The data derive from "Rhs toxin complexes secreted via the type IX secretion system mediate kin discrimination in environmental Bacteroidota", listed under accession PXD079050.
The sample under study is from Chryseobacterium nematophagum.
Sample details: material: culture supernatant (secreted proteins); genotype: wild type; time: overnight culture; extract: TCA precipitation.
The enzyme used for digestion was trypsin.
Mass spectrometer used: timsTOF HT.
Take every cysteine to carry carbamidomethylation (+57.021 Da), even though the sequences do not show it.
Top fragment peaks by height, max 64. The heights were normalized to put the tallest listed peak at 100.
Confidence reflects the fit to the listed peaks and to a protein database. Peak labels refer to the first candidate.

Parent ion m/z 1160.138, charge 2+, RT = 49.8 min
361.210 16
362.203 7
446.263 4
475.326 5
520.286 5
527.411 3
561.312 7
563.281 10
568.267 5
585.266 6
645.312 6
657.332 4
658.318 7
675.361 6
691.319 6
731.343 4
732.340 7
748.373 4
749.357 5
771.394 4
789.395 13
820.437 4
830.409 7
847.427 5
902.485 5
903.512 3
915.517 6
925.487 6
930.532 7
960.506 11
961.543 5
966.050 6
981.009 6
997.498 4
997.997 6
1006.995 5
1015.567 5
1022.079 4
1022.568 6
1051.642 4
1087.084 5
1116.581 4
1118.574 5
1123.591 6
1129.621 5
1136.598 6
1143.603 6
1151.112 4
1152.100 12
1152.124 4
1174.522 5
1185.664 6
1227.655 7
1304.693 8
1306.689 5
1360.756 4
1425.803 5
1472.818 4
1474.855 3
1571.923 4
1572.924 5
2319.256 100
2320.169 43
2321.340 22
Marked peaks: 361.210: y3, 561.312: y5, 563.281: b5, 675.361: y6, 731.343: b7-NH3, 748.373: b7, 771.394: y7-H2O, 789.395: y7, 830.409: b8-NH3, 847.427: b8, 902.485: y8, 960.506: b9, 1015.567: y9, 1116.581: b11-H2O, 1151.112: precursor-H2O^2, 1185.664: y11, 1304.693: b13, 1472.818: y14, 1571.923: y15, 1572.924: y15 iso1
Best hit: IYNATGQVISSGIILNNSIDVK (confidence 90%)
Mods: none; Chemical formula: C102H171N27O34; Calculated monoisotopic mass: 2318.2482 Da; Intensity explained: 26%; Bond coverage: 11 of 21; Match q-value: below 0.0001; From protein: T9SS C-terminal target domain-containing protein (D1632_17425, A0A3M7L956); Location: 1458-1479; Taxon: Chryseobacterium nematophagum; Precursor neutral mass: 2318.261 Da